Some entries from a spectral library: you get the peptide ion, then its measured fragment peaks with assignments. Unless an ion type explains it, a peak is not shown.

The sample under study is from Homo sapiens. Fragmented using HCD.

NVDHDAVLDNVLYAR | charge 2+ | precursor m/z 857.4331
110.072,21 (imm. H)
136.076,9 (imm. Y)
175.120,14 (y_1)
186.124,25 (a_2)
214.119,16 (b_2)
225.099,11 (int. DH-CO)
246.157,12 (y_2)
253.094,32 (int. DH)
312.120,4 (b_3-NH3)
324.130,5 (int. HDA)
329.148,7 (b_3)
368.120,18 (int. DHD)
392.192,4 (y_3-NH3)
409.220,22 (y_3)
423.198,5 (int. HDAV)
438.210,14 (a_4)
439.158,13 (int. DHDA)
449.178,8 (b_4-NH3)
466.206,23 (b_4)
522.306,15 (y_4)
564.208,9 (b_5-NH3)
581.233,41 (b_5)
621.370,4 (y_5)
635.240,8 (b_6-NH3)
652.270,40 (b_6)
693.364,53 (y_12²⁺)
734.319,6 (b_7-NH3)
735.417,49 (y_6)
741.871,4 (y_13-H2O²⁺)
742.369,9 (y_13-NH3²⁺)
750.877,35 (y_13²⁺)
800.414,6 (y_14²⁺)
848.426,25 (precursor-H2O²⁺)
848.923,58 (precursor-NH3²⁺)
850.444,45 (y_7)
864.421,12 (b_8)
963.529,100 (y_8)
979.455,14 (b_9)
1062.596,49 (y_9)
1093.487,7 (b_10)
1133.634,67 (y_10)
1192.568,9 (b_11)
1248.661,80 (y_11)
1385.728,17 (y_12)
1500.739,21 (y_13)
Match probability: 99%

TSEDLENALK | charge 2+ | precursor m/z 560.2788
102.055,34 (imm. E)
129.102,51 (y_1-H2O)
130.086,43 (y_1-NH3)
147.112,62 (y_1)
161.092,100 (a_2)
171.076,49 (b_2-H2O)
189.087,88 (b_2)
199.070,12 (int. SE-H2O)
201.123,16 (int. DL-CO)
215.139,19 (int. LE-CO)
217.081,24 (int. SE)
229.117,16 (int. DL)
243.133,10 (int. LE)
245.076,10 (int. ED)
260.196,28 (y_2)
300.119,20 (b_3-H2O)
331.234,13 (y_3)
332.109,13 (int. SED)
340.149,7 (int. EDL-H2O)
358.159,8 (int. EDL)
433.155,11 (b_4)
445.276,29 (y_4)
551.271,8 (precursor-H2O²⁺)
556.305,8 (y_5-H2O)
574.319,39 (y_5)
687.403,43 (y_6)
802.428,80 (y_7)
913.456,21 (y_8-H2O)
931.471,84 (y_8)
1018.498,31 (y_9)
Match probability: 99%